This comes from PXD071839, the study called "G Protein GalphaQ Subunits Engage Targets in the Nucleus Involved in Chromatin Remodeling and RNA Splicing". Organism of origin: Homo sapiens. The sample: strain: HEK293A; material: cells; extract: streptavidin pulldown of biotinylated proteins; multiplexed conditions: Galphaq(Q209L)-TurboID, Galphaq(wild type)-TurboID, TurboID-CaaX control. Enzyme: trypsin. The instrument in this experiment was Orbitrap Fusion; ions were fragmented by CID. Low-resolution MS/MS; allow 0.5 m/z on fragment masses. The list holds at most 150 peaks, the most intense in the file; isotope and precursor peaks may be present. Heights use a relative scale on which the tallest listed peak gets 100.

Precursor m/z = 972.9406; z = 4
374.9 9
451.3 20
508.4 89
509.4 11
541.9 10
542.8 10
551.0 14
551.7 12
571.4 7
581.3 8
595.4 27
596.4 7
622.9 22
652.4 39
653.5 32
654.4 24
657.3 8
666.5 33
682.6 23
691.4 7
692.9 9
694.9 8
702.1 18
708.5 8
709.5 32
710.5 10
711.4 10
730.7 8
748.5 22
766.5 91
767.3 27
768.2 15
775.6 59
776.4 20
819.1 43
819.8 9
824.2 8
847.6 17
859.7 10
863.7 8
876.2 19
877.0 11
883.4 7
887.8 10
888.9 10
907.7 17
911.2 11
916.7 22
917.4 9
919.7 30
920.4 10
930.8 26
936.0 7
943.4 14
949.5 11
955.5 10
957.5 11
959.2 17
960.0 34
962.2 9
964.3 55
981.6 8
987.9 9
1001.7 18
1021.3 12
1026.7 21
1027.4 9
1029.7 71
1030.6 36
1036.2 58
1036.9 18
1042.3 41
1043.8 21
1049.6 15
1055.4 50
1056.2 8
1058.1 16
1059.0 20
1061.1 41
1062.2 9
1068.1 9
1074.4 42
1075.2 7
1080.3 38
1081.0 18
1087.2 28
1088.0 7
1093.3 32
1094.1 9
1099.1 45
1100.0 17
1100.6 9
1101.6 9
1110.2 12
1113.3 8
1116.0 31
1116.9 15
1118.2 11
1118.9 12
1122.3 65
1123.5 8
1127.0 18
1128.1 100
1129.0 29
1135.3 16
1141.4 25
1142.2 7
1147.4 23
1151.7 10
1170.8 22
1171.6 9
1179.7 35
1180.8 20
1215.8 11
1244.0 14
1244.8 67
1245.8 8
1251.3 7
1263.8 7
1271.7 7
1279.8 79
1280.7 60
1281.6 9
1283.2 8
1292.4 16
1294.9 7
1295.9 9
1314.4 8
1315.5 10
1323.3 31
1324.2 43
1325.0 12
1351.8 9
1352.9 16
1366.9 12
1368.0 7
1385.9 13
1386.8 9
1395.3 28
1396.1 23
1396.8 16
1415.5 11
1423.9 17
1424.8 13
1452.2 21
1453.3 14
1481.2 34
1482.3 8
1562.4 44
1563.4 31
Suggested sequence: [TMTpro]-GGSGGSHGGGSGFGGESGGSYGGGE[Carbamidomethyl]EASGSGGGYGGGSGK[TMTpro]
Match probability: 0.35
Other possibilities: [TMTpro]-GGSGGSHGGGSGFGGESGGSYGGGEE[Carbamidomethyl]ASGSGGGYGGGSGK[TMTpro] [0.30]
Same sequence; the site is what is uncertain.
Peaks accounted for, taking the likeliest candidate:
451.3 → y1
508.4 → y2
509.4 → y2 isotope
595.4 → y3
596.4 → y3 isotope
652.4 → y4
666.5 → y13(2+)
682.6 → b14(2+)
691.4 → y5-H2O
709.5 → y5
710.5 → y5 isotope
766.5 → y6
767.3 → y6 isotope
775.6 → b16(2+)
819.1 → b17(2+)
847.6 → b18(2+)
876.2 → b19(2+)
883.4 → b8-H2O
919.7 → b20(2+)
1026.7 → y20(2+)
1029.7 → b22(2+)
1043.8 → y9
1058.1 → b23(2+)
1100.6 → y10
1127.0 → y23(2+)
1179.7 → b25(2+)
1244.0 → b26(2+)
1244.8 → y12
1245.8 → y12 isotope
1263.8 → y26(2+)
1279.8 → b27(2+)
1283.2 → y27-H2O(2+)
1292.4 → y27(2+)
1323.3 → b28(2+)
1351.8 → b29(2+)
1395.3 → b30(2+)
1423.9 → b31(2+)
1452.2 → b32(2+)
1562.4 → b34(2+)